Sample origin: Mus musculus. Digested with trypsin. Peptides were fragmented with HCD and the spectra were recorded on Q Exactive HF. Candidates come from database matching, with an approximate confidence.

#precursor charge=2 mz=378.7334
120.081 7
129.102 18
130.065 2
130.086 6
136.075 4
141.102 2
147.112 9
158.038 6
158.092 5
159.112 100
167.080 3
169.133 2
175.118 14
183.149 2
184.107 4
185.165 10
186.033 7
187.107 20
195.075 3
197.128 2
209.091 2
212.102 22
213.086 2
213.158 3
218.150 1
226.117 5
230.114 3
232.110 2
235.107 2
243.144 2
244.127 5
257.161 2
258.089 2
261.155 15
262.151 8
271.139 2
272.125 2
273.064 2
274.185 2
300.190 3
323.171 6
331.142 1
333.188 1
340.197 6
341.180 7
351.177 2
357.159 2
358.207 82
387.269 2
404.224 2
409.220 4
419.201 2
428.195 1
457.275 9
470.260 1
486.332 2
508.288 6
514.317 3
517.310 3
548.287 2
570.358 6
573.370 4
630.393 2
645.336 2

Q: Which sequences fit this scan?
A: SVLVPNK (very strong)

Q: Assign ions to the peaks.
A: 129.102 -> y1-H2O | 130.086 -> y1-NH3 | 147.112 -> y1 | 159.112 -> a2 | 169.133 -> int(VP-CO) | 184.107 -> int(PN-CO) | 185.165 -> int(VL-CO) | 187.107 -> b2 | 197.128 -> int(VP) | 212.102 -> int(PN) | 213.158 -> int(VL) | 243.144 -> y2-H2O | 244.127 -> y2-NH3 | 261.155 -> y2 | 300.190 -> b3 | 340.197 -> y3-H2O | 341.180 -> y3-NH3 | 358.207 -> y3 | 457.275 -> y4 | 570.358 -> y5

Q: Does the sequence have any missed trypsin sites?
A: No, none.